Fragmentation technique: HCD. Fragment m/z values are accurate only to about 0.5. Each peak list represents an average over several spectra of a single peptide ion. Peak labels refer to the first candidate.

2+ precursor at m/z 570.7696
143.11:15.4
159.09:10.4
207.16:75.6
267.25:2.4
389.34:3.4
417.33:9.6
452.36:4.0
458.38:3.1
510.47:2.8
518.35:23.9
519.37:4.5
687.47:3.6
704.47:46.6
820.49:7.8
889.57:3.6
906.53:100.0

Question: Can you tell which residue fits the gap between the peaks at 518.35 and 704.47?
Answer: The residue mass of tryptophan (W) is 186.08, which matches the gap of 186.12.

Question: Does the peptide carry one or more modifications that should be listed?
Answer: No reportable modification.

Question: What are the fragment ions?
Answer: 417.33 (y3), 518.35 (y4), 704.47 (y5), 906.53 (y7), 687.47 (y5-NH3), 889.57 (y7-NH3), 207.16 (a2), 159.09 (imm W), 519.37 (y4 13C)

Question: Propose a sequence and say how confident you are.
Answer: AYSDWTELR
Probability correct: 99%

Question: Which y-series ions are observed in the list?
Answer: y3, y4, y5 and y7.